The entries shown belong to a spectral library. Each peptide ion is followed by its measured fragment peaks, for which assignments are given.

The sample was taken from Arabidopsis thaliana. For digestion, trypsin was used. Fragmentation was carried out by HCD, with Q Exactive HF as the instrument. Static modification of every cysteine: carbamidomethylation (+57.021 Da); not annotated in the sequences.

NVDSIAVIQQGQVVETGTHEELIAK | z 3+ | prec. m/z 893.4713
120.081 5
126.055 23
127.087 8
129.102 27 y1-H2O
130.086 8 y1-NH3
136.075 10
138.055 73
141.102 8
143.118 7 int AV-CO
147.112 8 y1
168.066 19
169.097 17
171.113 7 int AV
173.092 4
173.129 8
175.119 6
185.164 5
186.075 6
186.089 8 int QG
186.124 100 a2
197.091 6 b2-NH3
201.124 7 y2-NH3
203.066 9 int DS
204.086 24
214.119 69 b2
218.150 19 y2
240.096 8
240.135 6
242.149 11 int IQ
254.150 6
257.125 8 int QQ
263.106 35
285.156 7 int GQV
297.119 6
298.140 18 int DSI-H2O
299.171 5
300.157 7
314.146 10 int QQG
316.150 16 int DSI
329.147 17 b3
331.235 6 y3
355.160 5
387.189 19 int DSIA
398.168 21 b4-H2O
410.056 5
416.179 18 b4
425.183 5
486.256 7
496.247 6
511.253 5 b5-H2O
524.249 7
583.275 8 b6-NH3
600.302 7 b6
881.441 6
925.485 7 y17-NH3++
998.535 16
1010.471 7
1098.577 22 y10
1227.620 20 y11
1326.679 27 y12
1327.695 29
1393.665 7
1425.760 8 y13
1610.818 18 y15
Match probability: 0.99

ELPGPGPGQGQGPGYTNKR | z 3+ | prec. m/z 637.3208
127.087 16 int PG-CO
129.102 13
136.075 18 imm. Y
155.082 18 int PG
159.077 11
175.119 55 y1
197.128 13
215.139 100 a2
309.156 18 int PGPG
340.159 10
418.223 12 y7++
446.736 35 y8++
505.253 17
516.277 20
541.385 62
556.947 13
680.345 38 y13++
702.388 60
707.363 19
708.856 17 y14++
757.381 33 y15++
785.892 36 y16++
786.383 17
815.477 14
834.418 18 y17++
835.440 49 y7
892.461 38 y8
1031.542 17
1077.540 14 y10
Match probability: 0.99

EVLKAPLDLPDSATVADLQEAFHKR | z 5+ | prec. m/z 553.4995
120.081 100 imm. F
129.066 6
129.102 28
132.077 8
132.102 8
136.076 11
147.113 7
159.091 5
159.113 7
170.061 6
173.129 23
175.119 25 y1
183.113 9
185.092 8 int PD-CO
185.165 5
201.124 44 a2
213.088 35 int PD
215.138 9
223.108 8
226.082 18
229.119 11 b2
233.165 17
242.187 6 int LK
243.109 24
243.132 5
244.094 6
245.187 11
261.159 5
282.109 26 int PDS-H2O
300.119 9 int PDS
303.212 5 y2
326.173 6 int PLD
328.116 20
440.275 9 y3
441.199 18 int DLPD
449.736 23 y7-NH3++
454.195 11
493.831 26
514.788 25 y8++
523.327 31 b5-H2O
571.559 6
572.303 21 y9++
586.333 11
587.342 20 y4
607.818 56 y10++
620.381 8 b6-H2O
638.389 8 b6
657.355 10 y11++
658.379 30 y5
707.872 7 y12++
748.400 9
763.444 9
764.445 26
786.919 6 y14++
787.424 36 y6
848.491 21 b8-H2O
861.483 38
863.514 26
915.474 19 y7
961.565 10 b9-H2O
974.562 6
979.592 9 b9
1143.601 7 y9
1214.626 19 y10
Match probability: 0.99

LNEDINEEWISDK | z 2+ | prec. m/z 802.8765
120.081 22
126.055 22
129.102 67 y1-H2O
130.086 22 y1-NH3
136.076 66
138.055 100
147.113 45 y1
157.097 14
159.092 14 imm. W
168.066 22
175.119 22
183.113 48
199.180 13
200.140 15 a2
201.122 15
204.088 21
211.107 18 b2-NH3
216.098 16
226.082 25
228.134 71 b2
244.092 41
250.117 17
261.088 21
278.115 23
340.155 16 b3-NH3
349.173 99 y3
357.175 18 b3
359.122 17 int NED
373.133 22 int NEE
462.255 24 y4
472.204 19 b4
559.219 19 int NEEW
648.342 44 y5
739.404 24
777.386 16 y6
1020.469 19 y8
1031.435 15
Match probability: 0.99

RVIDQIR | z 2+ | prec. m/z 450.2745
120.080 5
129.102 16
130.097 3
136.075 4
140.081 4
156.113 3
157.109 20 y1-H2O
158.093 28 y1-NH3
169.061 3
169.133 16
175.119 100 y1
178.957 11
197.128 16
211.156 25
238.961 4
239.150 4 b2-NH3
241.130 4
254.124 3
256.176 4 b2
280.884 4
295.892 3
311.894 4
357.176 4 int IDQ
369.260 16 b3
374.869 4
386.290 4
386.858 3
390.890 5
393.241 18
398.251 4 y3-H2O
412.303 4
416.212 4
416.262 66 y3
421.246 3
432.753 4
441.763 41 p-NH3++
467.265 19 b4-NH3
484.288 76 b4
498.301 6
501.313 10
514.268 3
531.288 14 y4
595.317 13 b5-NH3
612.346 37 b5
644.372 28 y5
697.433 11 a6
709.387 5
725.431 6 b6
726.417 23 y6-NH3
743.439 29 y6
744.425 6
753.431 4
840.489 15
Match probability: 0.98

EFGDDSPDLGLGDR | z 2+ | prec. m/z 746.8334
120.081 72 imm. F
126.054 7
129.102 13
130.086 6
136.076 32
138.055 11
173.056 8 int GD
175.119 80 y1
199.108 10
203.066 11 int DS
213.087 10 int PD
227.103 15
231.113 51
249.123 68 a2
259.108 68 b2-H2O
288.082 7 int GDD
326.173 8 int PDL
344.182 35
347.168 30 y3
460.252 10 y4
485.284 12
517.275 42 y5
630.358 88 y6
644.250 9
842.435 100 y8
929.466 37 y9
1044.495 26 y10
1216.546 32 y12
Match probability: 0.99